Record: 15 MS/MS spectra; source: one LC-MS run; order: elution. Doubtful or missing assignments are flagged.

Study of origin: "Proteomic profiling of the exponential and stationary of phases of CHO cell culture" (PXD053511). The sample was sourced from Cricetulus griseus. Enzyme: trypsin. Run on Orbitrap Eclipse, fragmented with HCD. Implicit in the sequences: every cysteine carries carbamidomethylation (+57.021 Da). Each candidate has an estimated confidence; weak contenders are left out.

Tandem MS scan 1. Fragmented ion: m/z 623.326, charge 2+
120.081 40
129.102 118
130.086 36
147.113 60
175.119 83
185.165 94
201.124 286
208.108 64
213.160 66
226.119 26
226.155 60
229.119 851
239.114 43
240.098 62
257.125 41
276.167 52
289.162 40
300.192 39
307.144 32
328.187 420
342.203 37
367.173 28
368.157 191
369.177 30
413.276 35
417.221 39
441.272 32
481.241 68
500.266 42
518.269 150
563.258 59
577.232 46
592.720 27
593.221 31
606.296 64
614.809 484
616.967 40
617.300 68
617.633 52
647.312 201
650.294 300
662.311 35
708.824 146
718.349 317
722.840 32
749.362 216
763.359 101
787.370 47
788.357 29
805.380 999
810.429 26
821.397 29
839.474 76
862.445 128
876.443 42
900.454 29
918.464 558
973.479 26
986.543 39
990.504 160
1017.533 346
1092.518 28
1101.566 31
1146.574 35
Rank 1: VEVLSAETQNR, confident, 99%
Bond coverage: 10 of 10
Fragment annotation: 175.12 (y1), 185.17 (internal-VL-CO), 201.12 (a2), 213.16 (internal-VL), 229.12 (b2), 289.16 (y2), 300.19 (a3), 328.19 (b3), 342.20 (internal-EVL), 413.28 (a4), 417.22 (y3), 441.27 (b4), 518.27 (y4), 614.81 (prec-NH3²⁺), 647.31 (y5), 718.35 (y6), 787.37 (y7-H2O), 788.36 (y7-NH3), 805.38 (y7), 900.45 (y8-H2O), 918.46 (y8), 1017.53 (y9), 1146.57 (y10)
Likely interfering peptide: QQQLVSGMAER, charge 2, m/z 623.82; its peaks: 257.13 (b2), 563.26 (y5), 650.29 (y6), 749.36 (y7), 862.45 (y8), 990.50 (y9)

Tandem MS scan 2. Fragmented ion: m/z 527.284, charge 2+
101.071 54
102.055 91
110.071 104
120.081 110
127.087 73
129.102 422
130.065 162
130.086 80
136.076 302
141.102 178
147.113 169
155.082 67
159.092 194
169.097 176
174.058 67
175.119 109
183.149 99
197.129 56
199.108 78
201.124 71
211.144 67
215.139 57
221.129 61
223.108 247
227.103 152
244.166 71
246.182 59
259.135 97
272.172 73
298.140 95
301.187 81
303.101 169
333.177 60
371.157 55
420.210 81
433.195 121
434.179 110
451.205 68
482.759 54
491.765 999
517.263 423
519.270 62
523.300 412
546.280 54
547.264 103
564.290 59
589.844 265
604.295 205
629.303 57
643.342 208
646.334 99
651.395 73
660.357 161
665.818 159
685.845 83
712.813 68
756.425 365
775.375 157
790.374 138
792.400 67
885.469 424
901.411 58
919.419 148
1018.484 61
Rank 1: APELDVQGPK, confident, 99%
Bond coverage: 7 of 9
Fragment annotation: 101.07 (imm. Q), 102.06 (imm. E), 129.10 (y1-H2O), 130.09 (y1-NH3), 141.10 (a2), 147.11 (y1), 169.10 (b2), 244.17 (y2), 298.14 (b3), 301.19 (y3), 482.76 (y9-H2O²⁺), 491.77 (y9²⁺), 643.34 (y6), 756.43 (y7), 885.47 (y8)
Likely interfering peptide: QNAHIVEWSPSGEK, charge 3, m/z 527.93; its peaks: 333.18 (y3), 420.21 (y4), 451.21 (b4), 517.26 (y5), 564.29 (b5), 604.30 (y6), 790.37 (y7), 792.40 (b7), 919.42 (y8), 1018.48 (y9)

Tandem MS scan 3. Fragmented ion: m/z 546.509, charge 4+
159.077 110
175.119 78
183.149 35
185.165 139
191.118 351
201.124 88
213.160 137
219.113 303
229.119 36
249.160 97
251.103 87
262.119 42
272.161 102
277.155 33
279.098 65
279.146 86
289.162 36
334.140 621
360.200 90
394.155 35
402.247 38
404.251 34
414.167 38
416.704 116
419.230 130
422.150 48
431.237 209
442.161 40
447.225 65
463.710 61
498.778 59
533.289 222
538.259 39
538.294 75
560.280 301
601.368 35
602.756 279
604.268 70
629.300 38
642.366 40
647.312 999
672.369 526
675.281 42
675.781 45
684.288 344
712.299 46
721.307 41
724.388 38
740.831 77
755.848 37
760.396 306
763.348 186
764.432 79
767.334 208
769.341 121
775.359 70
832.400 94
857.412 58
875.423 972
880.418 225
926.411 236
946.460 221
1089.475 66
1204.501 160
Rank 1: ETAWGTSHHSMSQPIMVQR, possible, 60%
Fragment annotation: 175.12 (y1), 402.25 (y3), 533.29 (y4), 712.30 (b13-NH3²⁺), 769.34 (b14²⁺)
Likely interfering peptide: FADLSEAANR, charge 2, m/z 547.27; its peaks: 219.11 (b2), 289.16 (y2), 334.14 (b3), 360.20 (y3), 431.24 (y4), 447.23 (b4), 560.28 (y5), 647.31 (y6), 760.40 (y7), 875.42 (y8), 946.46 (y9)

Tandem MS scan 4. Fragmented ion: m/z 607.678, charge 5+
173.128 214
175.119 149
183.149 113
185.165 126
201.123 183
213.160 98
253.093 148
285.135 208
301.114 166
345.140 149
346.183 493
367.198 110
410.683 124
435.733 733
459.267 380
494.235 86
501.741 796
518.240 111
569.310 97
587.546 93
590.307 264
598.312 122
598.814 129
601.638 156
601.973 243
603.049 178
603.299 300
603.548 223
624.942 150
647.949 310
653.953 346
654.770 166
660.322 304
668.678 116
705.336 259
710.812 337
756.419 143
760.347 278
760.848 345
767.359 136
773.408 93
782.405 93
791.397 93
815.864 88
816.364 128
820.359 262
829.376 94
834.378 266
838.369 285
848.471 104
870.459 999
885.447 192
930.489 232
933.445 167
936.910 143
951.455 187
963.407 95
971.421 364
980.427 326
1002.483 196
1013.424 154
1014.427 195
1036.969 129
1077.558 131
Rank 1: KLTDTSKDEENHEESESLQEDMLGNR, probable, 90%
Bond coverage: 9 of 25
Fragment annotation: 175.12 (y1), 346.18 (y3), 459.27 (y4), 590.31 (y5), 624.94 (b16³⁺), 653.95 (b17³⁺), 705.34 (y6), 756.42 (b7-H2O), 816.36 (y7-H2O), 820.36 (b14-NH3²⁺), 834.38 (y7), 936.91 (b16²⁺), 971.42 (b17-H2O²⁺), 980.43 (b17²⁺), 1036.97 (b18²⁺)

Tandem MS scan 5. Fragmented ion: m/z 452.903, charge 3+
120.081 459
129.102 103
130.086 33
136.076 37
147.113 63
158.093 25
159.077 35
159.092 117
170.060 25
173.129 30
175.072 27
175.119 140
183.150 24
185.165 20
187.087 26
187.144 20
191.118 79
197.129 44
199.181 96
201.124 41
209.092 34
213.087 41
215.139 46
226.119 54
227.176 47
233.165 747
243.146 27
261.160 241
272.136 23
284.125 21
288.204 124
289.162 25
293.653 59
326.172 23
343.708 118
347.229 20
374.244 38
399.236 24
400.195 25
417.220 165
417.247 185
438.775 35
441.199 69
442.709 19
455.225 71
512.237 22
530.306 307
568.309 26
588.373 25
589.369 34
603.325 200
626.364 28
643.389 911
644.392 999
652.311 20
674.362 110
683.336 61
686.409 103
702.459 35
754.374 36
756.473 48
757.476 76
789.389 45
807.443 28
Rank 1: VQFLWYGTTNK, likely, 75%
Fragment annotation: 120.08 (imm. F), 129.10 (y1-H2O), 130.09 (y1-NH3), 136.08 (imm. Y), 147.11 (y1), 159.09 (imm. W), 243.15 (y2-H2O), 261.16 (y2), 674.36 (b5), 683.34 (y6)
Likely interfering peptide: FILIQNR, charge 2, m/z 452.28; its peaks: 175.12 (y1), 289.16 (y2), 374.24 (b3), 417.22 (y3), 530.31 (y4), 643.39 (y5), 756.47 (y6)

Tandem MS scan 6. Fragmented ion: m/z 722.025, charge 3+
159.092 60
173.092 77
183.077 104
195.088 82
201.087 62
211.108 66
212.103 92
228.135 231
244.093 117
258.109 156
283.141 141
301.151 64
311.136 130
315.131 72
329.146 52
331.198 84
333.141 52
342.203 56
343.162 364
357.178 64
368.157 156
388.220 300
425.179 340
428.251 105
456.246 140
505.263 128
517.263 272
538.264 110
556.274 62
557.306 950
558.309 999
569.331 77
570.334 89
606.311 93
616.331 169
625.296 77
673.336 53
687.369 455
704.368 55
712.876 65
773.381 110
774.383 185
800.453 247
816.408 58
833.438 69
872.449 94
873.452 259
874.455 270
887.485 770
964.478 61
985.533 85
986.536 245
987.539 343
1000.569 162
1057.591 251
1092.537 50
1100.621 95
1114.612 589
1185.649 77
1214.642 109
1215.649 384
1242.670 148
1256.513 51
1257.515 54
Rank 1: SSSAISPQGSAVQMNITPSSSK, probable, 90%
Bond coverage: 7 of 21
Fragment annotation: 244.09 (b3-H2O), 315.13 (b4-H2O), 333.14 (b4), 505.26 (y5), 538.26 (y10-NH3²⁺), 606.31 (y6), 816.41 (y16²⁺), 833.44 (y8), 964.48 (y9), 1092.54 (y10)
Likely interfering peptide: VQDILVTDPPTSR, charge 2, m/z 720.89; its peaks: 228.14 (b2), 343.16 (b3), 456.25 (b4), 557.31 (y5), 569.33 (b5), 773.38 (y7), 872.45 (y8), 985.53 (y9)

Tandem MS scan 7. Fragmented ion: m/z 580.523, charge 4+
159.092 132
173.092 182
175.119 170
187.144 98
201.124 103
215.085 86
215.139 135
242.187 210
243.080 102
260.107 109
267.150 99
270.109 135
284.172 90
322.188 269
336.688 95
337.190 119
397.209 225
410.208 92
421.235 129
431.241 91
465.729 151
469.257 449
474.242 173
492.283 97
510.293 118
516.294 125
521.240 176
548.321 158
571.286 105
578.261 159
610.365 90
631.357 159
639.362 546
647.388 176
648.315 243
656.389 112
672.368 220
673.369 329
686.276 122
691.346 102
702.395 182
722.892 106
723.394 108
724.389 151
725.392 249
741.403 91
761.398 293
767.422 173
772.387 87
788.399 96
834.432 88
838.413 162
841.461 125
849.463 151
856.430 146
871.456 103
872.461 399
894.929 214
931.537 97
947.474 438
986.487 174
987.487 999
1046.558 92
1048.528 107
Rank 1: VCDGVNMNSHQEVFASLFHK, probable, 90%
Bond coverage: 9 of 19
Fragment annotation: 260.11 (b2), 284.17 (y2), 431.24 (y3), 631.36 (y5), 686.28 (b12²⁺), 702.40 (y6), 772.39 (y13²⁺), 849.46 (y7), 894.93 (y15²⁺)
Likely interfering peptide: ATDFDVLSYK, charge 2, m/z 579.79; its peaks: 173.09 (b2), 397.21 (y3), 510.29 (y4), 724.39 (y6), 871.46 (y7), 986.49 (y8)

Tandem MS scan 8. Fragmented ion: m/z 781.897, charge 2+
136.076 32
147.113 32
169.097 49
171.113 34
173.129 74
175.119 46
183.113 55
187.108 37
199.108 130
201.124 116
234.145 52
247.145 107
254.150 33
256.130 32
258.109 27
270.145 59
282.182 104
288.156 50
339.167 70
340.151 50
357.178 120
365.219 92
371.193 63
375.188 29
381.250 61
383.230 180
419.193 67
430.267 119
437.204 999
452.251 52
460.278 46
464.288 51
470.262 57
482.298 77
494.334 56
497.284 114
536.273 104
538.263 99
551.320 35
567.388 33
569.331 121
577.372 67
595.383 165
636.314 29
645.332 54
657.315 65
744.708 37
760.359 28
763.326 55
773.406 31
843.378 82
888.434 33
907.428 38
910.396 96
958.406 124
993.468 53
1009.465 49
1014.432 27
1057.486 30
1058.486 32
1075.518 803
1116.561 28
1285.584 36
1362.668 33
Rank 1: VTSSIPAFDLQDGGR, confident, 99%
Bond coverage: 8 of 14
Fragment annotation: 173.13 (a2), 175.12 (y1), 183.11 (b2-H2O), 201.12 (b2), 270.15 (b3-H2O), 282.18 (internal-IPA), 288.16 (b3), 357.18 (b4-H2O), 375.19 (b4), 470.26 (b5-H2O), 538.26 (y10²⁺), 645.33 (y6), 760.36 (y7), 907.43 (y8), 1058.49 (y10-NH3), 1075.52 (y10), 1362.67 (y13)
Likely interfering peptide: VTAVDWHFEEAVDGECPPQR, charge 3, m/z 781.36; its peaks: 497.28 (y4), 657.32 (y5), 843.38 (y7), 958.41 (y8), 1285.58 (b11)

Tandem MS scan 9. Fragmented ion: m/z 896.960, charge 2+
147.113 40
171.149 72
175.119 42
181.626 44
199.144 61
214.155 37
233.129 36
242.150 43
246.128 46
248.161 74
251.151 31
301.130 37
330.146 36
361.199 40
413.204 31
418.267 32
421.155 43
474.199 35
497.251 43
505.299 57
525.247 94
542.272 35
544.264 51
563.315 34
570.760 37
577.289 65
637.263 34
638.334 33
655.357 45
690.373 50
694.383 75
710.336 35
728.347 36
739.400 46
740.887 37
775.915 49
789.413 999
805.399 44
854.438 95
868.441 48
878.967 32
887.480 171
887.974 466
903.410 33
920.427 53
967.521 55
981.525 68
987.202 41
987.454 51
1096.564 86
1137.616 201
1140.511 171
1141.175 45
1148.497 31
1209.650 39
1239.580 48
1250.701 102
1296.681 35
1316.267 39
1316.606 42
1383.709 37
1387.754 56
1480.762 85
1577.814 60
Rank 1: QSPPSSLEIYQTLSSR, confident, 99%
Bond coverage: 10 of 15
Fragment annotation: 175.12 (y1), 563.32 (y5), 740.89 (y13²⁺), 789.41 (y14²⁺), 854.44 (y7), 967.52 (y8), 1096.56 (y9), 1209.65 (y10), 1296.68 (y11), 1383.71 (y12), 1480.76 (y13), 1577.81 (y14)
Likely interfering peptide: QLYHLGVIEAYSGLTK, charge 2, m/z 896.49; its peaks: 147.11 (y1), 242.15 (b2), 248.16 (y2), 418.27 (y4), 505.30 (y5), 542.27 (b4), 655.36 (b5), 739.40 (y7), 868.44 (y8), 981.53 (y9), 1137.62 (y11), 1250.70 (y12), 1387.75 (y13)

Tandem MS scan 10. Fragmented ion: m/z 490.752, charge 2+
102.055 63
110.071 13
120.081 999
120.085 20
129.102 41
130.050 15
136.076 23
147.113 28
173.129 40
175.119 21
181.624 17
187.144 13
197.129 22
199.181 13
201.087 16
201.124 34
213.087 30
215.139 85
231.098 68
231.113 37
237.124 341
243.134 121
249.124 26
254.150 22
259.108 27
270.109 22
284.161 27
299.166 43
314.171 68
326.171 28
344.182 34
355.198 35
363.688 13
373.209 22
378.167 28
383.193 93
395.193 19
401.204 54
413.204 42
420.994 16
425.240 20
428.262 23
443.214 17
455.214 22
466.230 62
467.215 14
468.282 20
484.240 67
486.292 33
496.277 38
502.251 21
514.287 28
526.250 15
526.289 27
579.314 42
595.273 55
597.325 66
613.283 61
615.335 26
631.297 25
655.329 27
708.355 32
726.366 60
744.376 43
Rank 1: LEASITEFA, confident, 99%
Bond coverage: 6 of 8
Fragment annotation: 102.06 (imm. E), 120.08 (imm. F), 173.13 (internal-SI-CO), 201.09 (internal-EA), 201.12 (internal-SI), 213.09 (internal-TE-H2O), 215.14 (a2), 231.10 (internal-TE), 237.12 (y2), 243.13 (b2), 314.17 (b3), 326.17 (internal-ITE-H2O), 344.18 (internal-ITE), 373.21 (a4), 378.17 (internal-TEF), 383.19 (b4-H2O), 401.20 (b4), 467.22 (y4), 486.29 (a5), 496.28 (b5-H2O), 514.29 (b5), 597.33 (b6-H2O), 615.34 (b6), 726.37 (b7-H2O), 744.38 (b7)

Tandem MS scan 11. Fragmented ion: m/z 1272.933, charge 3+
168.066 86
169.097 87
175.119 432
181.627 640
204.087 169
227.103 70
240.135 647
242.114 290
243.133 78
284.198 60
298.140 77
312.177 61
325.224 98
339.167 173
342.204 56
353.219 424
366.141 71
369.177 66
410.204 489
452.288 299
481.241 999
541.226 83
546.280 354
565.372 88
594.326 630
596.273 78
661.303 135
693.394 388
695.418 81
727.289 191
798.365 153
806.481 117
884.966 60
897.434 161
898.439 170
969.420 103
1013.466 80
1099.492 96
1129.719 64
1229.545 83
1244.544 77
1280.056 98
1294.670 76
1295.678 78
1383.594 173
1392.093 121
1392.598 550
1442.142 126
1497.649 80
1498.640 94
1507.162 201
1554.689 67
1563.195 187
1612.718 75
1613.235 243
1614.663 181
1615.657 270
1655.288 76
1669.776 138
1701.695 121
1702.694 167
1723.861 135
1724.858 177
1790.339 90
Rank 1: (ac)-AQPAALVLEVPEAAGDADLELSPCEESDVHDSFHR, confident, 99%
Bond coverage: 17 of 34
Fragment annotation: 169.10 (internal-PA), 175.12 (y1), 227.10 (internal-PE), 240.14 (internal-PAA), 242.11 (b2), 243.13 (internal-LE), 284.20 (internal-ALV), 298.14 (internal-PEA), 312.18 (y2), 339.17 (b3), 342.20 (internal-VLE), 353.22 (internal-PAAL), 369.18 (internal-PEAA), 410.20 (b4), 452.29 (internal-PAALV), 481.24 (b5), 541.23 (internal-PEAAGD), 546.28 (y4), 565.37 (internal-PAALVL), 594.33 (b6), 661.30 (y5), 693.39 (b7), 798.37 (y6), 806.48 (b8), 897.43 (y7), 898.44 (y7+i), 1099.49 (y9), 1383.59 (y25-NH3²⁺), 1392.09 (y25²⁺), 1497.65 (y27-NH3²⁺), 1614.66 (y13), 1615.66 (y13+i), 1701.70 (y14), 1702.69 (y14+i)

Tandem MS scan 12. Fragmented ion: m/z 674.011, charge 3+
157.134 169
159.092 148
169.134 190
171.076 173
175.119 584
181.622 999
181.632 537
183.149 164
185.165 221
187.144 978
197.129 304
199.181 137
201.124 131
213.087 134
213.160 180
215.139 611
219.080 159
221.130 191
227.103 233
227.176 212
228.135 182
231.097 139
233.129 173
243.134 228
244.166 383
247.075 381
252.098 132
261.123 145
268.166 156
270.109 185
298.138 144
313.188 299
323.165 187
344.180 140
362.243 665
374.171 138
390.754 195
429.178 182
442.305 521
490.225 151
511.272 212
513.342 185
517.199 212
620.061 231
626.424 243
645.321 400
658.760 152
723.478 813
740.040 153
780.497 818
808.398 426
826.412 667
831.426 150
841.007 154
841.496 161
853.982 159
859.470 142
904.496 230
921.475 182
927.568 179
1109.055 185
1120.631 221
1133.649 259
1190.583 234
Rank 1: DMLCITEETFGPLAPVVK, probable, 90%
Bond coverage: 7 of 17
Fragment annotation: 219.08 (a2), 247.08 (b2), 268.17 (internal-GPL), 344.18 (internal-ITE), 362.24 (y7²⁺), 390.75 (y8²⁺), 442.31 (y4), 513.34 (y5), 626.42 (y6), 723.48 (y7), 780.50 (y8), 927.57 (y9)

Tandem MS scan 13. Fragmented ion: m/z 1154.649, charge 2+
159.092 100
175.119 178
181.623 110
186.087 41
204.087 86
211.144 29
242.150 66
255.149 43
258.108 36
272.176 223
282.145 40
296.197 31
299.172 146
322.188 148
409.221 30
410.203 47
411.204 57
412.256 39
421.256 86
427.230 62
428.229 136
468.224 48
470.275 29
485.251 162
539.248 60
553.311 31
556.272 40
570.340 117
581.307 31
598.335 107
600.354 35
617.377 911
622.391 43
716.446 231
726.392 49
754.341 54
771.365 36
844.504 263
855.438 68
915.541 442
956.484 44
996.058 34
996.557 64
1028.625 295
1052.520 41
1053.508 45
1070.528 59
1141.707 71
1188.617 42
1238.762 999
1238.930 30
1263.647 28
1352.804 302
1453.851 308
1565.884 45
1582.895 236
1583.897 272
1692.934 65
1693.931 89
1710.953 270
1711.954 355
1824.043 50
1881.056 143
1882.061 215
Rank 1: WIQGLQETNPILAQVPVVFR, confident, 99%
Bond coverage: 16 of 19
Fragment annotation: 159.09 (imm. W), 175.12 (y1), 186.09 (internal-QG), 211.14 (internal-PI), 242.15 (internal-IQ), 258.11 (internal-QE), 272.18 (a2), 296.20 (internal-VPV), 299.17 (internal-IQG), 322.19 (y2), 411.20 (b3-NH3), 412.26 (internal-IQGL), 421.26 (y3), 427.23 (internal-QGLQ), 428.23 (b3), 468.22 (b4-NH3), 485.25 (b4), 570.34 (a5), 581.31 (b5-NH3), 598.34 (b5), 600.35 (y5-NH3), 617.38 (y5), 622.39 (internal-PILAQV), 716.45 (y6), 726.39 (b6), 844.50 (y7), 855.44 (b7), 915.54 (y8), 956.48 (b8), 996.06 (y18-H2O²⁺), 996.56 (y18-NH3²⁺), 1028.63 (y9), 1052.52 (b9-H2O), 1053.51 (b9-NH3), 1070.53 (b9), 1141.71 (y10), 1238.76 (y11), 1263.65 (b11-NH3), 1352.80 (y12), 1453.85 (y13), 1582.90 (y14), 1583.90 (y14+i), 1692.93 (y15-H2O), 1693.93 (y15-NH3), 1710.95 (y15), 1711.95 (y15+i), 1824.04 (y16), 1881.06 (y17), 1882.06 (y17+i)

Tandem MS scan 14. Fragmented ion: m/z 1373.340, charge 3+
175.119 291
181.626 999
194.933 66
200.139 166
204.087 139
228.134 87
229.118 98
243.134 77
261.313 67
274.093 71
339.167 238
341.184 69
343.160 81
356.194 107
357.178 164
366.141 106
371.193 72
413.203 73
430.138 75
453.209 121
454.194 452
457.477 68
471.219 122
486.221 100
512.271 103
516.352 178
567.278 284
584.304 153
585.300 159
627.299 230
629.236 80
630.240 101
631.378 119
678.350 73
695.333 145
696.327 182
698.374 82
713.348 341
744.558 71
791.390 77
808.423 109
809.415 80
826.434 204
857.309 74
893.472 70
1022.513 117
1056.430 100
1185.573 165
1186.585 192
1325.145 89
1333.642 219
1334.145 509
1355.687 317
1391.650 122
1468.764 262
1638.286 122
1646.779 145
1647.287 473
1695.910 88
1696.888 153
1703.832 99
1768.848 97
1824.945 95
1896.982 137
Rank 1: QVQDLELPSVEVDPCGDAQAAAEGAVLGLYEFDDLKQK, probable, 90%
Bond coverage: 16 of 37
Fragment annotation: 200.14 (a2), 228.13 (b2), 229.12 (internal-DL), 243.13 (internal-LE), 339.17 (b3-NH3), 343.16 (internal-VQD), 356.19 (b3), 357.18 (internal-QDL), 413.20 (internal-PSVE), 430.14 (internal-DPCG), 453.21 (b4-H2O), 454.19 (b4-NH3), 471.22 (b4), 486.22 (internal-QDLE), 512.27 (internal-PSVEV), 516.35 (y4), 567.28 (b5-NH3), 584.30 (b5), 627.30 (internal-PSVEVD), 629.24 (internal-PCGDAQ), 631.38 (y5), 678.35 (y11²⁺), 695.33 (b6-H2O), 696.33 (b6-NH3), 713.35 (b6), 808.42 (b7-H2O), 809.42 (b7-NH3), 826.43 (b7), 893.47 (y7), 1022.51 (y8), 1185.57 (y9), 1186.59 (y9+i), 1325.15 (y25-NH3²⁺), 1333.64 (y25²⁺), 1334.15 (y25²⁺+i), 1355.69 (y11), 1468.76 (y12), 1638.29 (y31-NH3²⁺), 1646.78 (y31²⁺), 1647.29 (y31²⁺+i), 1695.91 (y15), 1824.95 (y16)

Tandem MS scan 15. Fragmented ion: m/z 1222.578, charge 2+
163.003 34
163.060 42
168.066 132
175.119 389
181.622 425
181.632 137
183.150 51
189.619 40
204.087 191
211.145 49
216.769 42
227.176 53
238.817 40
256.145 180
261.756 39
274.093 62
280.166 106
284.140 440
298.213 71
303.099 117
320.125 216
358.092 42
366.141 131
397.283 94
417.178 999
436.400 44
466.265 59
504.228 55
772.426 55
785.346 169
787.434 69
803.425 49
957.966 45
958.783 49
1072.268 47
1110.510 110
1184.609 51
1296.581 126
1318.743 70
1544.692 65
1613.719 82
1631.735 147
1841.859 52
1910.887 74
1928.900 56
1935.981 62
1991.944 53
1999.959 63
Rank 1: SMLHMGQPDLWTFSPISVPWD, probable, 90%
Bond coverage: 9 of 20
Fragment annotation: 320.13 (y2), 417.18 (y3), 785.35 (b7), 1110.51 (b10), 1296.58 (b11), 1544.69 (b13), 1613.72 (b14-H2O), 1631.74 (b14), 1841.86 (b16), 1910.89 (b17-H2O), 1928.90 (b17)